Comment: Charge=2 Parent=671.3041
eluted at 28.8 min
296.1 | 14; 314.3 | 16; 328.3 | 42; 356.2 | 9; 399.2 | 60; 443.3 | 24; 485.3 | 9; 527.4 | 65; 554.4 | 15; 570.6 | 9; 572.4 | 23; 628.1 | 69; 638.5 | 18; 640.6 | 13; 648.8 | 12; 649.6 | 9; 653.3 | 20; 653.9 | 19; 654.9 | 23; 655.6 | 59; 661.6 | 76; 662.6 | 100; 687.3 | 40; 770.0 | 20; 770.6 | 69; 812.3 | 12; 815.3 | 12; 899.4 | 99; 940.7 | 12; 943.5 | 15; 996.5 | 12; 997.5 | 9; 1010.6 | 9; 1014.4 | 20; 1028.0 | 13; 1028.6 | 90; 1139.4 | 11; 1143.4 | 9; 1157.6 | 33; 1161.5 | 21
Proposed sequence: SPEEEDQQAFR[Label:13C(6)] (confidence 99%)
Mods: a heavy SILAC label on R11
Error: -0.3 ppm
Cleavages seen: 10 of 10
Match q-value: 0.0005
Protein: Nestin (Nes, Q6P5H2)
Taxon: Mus musculus
Measured neutral mass: 1340.594 Da
Residues the ladder does not order: none
Interpreted peaks:
b3-H2O 296.1
b3 314.3
y2 328.3
y3 399.2
b4 443.3
y4 527.4
b5-H2O 554.4
y9-H2O^2 570.6
b5 572.4
y10^2 628.1
y5-NH3 638.5
y5 655.6
p-H2O^2 662.6
b6 687.3
y6 770.6
b7 815.3
y7 899.4
b8 943.5
b9-H2O 996.5
y8-H2O 1010.6
b9 1014.4
y8 1028.6
y9 1157.6
b10 1161.5

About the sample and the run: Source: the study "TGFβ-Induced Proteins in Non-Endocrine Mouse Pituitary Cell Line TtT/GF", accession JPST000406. Sample: Mus musculus. Enzyme: trypsin. For these measurements the instrument was LTQ Orbitrap. Fragment m/z values are accurate only to about 0.5.